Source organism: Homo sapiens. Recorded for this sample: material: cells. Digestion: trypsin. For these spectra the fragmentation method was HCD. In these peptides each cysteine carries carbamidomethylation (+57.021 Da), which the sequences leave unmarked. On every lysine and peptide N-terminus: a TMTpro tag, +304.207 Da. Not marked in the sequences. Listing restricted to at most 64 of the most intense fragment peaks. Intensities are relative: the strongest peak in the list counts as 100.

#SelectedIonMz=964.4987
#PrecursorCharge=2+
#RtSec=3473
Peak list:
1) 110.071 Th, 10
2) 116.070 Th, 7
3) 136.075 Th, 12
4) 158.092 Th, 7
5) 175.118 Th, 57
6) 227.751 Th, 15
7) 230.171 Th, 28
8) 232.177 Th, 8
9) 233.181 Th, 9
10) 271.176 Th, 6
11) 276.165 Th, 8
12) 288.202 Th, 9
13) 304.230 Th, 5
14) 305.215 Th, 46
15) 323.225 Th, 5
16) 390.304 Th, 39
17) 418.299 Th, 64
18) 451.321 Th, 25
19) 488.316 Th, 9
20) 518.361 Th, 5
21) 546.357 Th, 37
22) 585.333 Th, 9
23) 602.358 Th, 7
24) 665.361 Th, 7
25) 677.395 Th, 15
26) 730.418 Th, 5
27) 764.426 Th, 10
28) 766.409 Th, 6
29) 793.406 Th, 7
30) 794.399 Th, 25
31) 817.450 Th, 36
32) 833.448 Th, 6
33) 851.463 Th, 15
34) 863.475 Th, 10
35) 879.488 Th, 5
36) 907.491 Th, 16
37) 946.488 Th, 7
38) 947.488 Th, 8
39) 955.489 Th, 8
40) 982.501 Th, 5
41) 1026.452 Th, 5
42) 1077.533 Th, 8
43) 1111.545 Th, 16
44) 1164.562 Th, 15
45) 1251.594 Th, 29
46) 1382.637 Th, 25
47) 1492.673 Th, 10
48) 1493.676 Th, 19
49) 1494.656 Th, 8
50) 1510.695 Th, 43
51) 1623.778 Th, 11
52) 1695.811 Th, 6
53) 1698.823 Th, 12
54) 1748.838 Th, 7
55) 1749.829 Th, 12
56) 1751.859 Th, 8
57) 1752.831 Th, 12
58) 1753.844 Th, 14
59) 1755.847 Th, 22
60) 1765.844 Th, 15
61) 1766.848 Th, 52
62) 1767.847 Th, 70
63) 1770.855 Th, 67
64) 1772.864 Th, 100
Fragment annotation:
mz,ion
175.118,y1 +R
288.202,y2 +L
488.316,y4 +SL
602.358,y5 +N
730.418,y6 +Q
817.450,y7 +S
946.488,y8 +E
1077.533,y9 +M
1164.562,y10 +S
1251.594,y11 +S
1382.637,y12 +M
1510.695,y13 +Q
418.299,b1 +I
546.357,b2 +Q
677.395,b3 +M
764.426,b4 +S
851.463,b5 +S
982.501,b6 +M
1111.545,b7 +E
158.092,y1-NH3
271.176,y2-NH3
585.333,y5-NH3
1492.673,y13-H2O
1493.676,y13-NH3
833.448,b5-H2O
1623.778,b12-NH3
390.304,a1
518.361,a2
955.489,prec-H2O 2+
305.215,cleaved tag
947.488,y8 isotope
Candidate: IQMSSMESQNSLLR
Conf.: 99%
Also possible: n/a
Modifications: only the fixed ones
Chemical formula: C73[13C]7H139N21[15N]2O27S2
Monoisotopic mass: 1926.9828 Da
Precursor error: +0.0 ppm
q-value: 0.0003
Source protein: TATA element modulatory factor (TMF1, P82094)
Taxon: Homo sapiens
Observed mass: 1926.983 Da
Residues whose order the peaks leave open: S11-L12